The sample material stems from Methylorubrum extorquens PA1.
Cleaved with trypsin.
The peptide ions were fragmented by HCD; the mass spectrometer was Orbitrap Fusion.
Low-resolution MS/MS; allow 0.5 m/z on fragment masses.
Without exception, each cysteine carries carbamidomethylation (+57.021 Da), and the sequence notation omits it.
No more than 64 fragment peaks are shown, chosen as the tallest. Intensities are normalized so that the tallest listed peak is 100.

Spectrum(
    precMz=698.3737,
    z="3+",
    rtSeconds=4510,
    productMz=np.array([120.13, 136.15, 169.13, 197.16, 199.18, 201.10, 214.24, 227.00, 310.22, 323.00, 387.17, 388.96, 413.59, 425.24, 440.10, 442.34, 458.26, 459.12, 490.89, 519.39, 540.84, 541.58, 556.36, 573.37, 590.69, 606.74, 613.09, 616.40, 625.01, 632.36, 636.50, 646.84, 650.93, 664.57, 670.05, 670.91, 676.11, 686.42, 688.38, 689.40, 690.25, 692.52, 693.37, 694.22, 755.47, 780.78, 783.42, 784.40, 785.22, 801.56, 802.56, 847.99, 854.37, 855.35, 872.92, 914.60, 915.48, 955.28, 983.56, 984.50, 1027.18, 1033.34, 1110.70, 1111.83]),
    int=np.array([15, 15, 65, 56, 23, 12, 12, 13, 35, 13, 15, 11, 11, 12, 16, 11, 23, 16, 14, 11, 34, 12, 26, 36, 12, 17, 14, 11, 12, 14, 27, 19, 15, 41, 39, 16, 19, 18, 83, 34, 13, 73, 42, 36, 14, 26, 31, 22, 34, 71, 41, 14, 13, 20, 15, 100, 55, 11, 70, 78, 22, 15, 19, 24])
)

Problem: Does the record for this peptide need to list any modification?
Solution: No, nothing to report.

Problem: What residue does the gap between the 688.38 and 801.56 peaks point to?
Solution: Measured gap 113.18 versus residue mass 113.08: a match to leucine or isoleucine (L/I).

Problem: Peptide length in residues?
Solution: Length: 20 residues.

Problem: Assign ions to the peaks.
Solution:
ion	m/z
y8	914.60
y6	688.38
p-H2O(3+)	692.52
y7	801.56
b10	983.56
b4(2+)	197.16
y8 13C	915.48
y7 13C	802.56
y5	573.37
y6 13C	689.40
b11(2+)	540.84
b8	783.42
b7	636.50
b2	199.18
y4 or y8(2+)	458.26
y10	1110.70
b13(2+)	646.84
imm(F)	120.13
a8	755.47
b9 or b17(2+)	854.37
b12(2+)	590.69

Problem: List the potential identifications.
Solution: {"VVHGGADFAEPVLIDDAVLR": "secure, 99%"}

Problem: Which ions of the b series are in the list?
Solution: b2, b4, b7, b8, b10, b11, b12 and b13.

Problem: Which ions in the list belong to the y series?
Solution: y5, y6, y7, y8 and y10.